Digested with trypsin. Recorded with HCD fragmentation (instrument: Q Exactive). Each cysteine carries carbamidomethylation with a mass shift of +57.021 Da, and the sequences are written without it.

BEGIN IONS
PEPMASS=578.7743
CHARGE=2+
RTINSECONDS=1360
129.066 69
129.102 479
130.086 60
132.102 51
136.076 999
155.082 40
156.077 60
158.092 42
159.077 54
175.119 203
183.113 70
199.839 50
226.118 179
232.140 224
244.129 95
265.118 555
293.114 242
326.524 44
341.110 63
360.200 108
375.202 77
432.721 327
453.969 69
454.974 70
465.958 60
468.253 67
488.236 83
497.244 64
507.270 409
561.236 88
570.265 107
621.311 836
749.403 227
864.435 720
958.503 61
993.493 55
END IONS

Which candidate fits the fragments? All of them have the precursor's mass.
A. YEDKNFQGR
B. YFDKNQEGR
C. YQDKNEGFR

Option A. Matched b and y ions stand at 11 for A, 4 for B and 3 for C.

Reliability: confident, 99%
Marked peaks: Y immonium at 136.076; y1-NH3 at 158.092; y1 at 175.119; y2 at 232.140; int(DK) at 244.129; a2 at 265.118; b2 at 293.114; y3 at 360.200; y6 2+ at 375.202; y7 2+ at 432.721; y8-H2O 2+ at 488.236; y8 2+ at 497.244; y4 at 507.270; prec-NH3 2+ at 570.265; y5 at 621.311; y6 at 749.403; y7 at 864.435